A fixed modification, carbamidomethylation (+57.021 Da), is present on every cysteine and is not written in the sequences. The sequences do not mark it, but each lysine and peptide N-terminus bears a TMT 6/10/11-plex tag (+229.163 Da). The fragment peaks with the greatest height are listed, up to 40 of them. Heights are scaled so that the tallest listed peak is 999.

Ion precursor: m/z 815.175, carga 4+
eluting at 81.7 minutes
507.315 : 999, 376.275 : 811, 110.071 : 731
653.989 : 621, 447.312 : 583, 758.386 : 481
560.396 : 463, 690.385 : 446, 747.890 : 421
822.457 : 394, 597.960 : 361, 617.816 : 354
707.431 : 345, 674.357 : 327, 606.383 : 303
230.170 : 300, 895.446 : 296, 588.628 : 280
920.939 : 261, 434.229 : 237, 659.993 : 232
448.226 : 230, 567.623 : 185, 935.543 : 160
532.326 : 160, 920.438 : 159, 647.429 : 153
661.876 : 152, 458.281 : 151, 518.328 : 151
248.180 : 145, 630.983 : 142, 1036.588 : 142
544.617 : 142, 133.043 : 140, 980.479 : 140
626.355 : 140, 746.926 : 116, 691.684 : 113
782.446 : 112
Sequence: LDGQDHPLEIFHCVSLMTLDTVMK (99%)
Molecular formula: C138[13C]8H235N33[15N]2O42S3
Monoisotopic mass: 3256.6700 Da
Intensity explained: 63%
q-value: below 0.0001
From protein: Cytochrome P450 4A14 (Cyp4a14, O35728)
Order not shown by the fragments: L1-D2, G3-D5, P7-E9, L16-M17
Explained peaks:
376.275 y(1)
507.315 y(2)
606.383 y(3)
707.431 y(4)
822.457 y(5)
935.543 y(6)
1036.588 y(7)
458.281 b(2)
758.386 b(5)
895.446 b(6)
448.226 b(6)^2
617.816 b(9)^2
674.357 b(10)^2
747.890 b(11)^2
544.617 b(12)^3
597.960 b(13)^3
630.983 b(14)^3
659.993 b(15)^3
980.479 b(15)-18^2
110.071 Imm-H
133.043 Imm-C(cam)
230.170 cleaved tag

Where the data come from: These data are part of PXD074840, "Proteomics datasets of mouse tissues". Taxon: Mus musculus. Conditions of this sample: strain: C57BL/6N; sex: male and female mixed in TMT set. Protein cleavage by trypsin. For these measurements the instrument was Orbitrap Exploris 240 and fragmentation was done by HCD.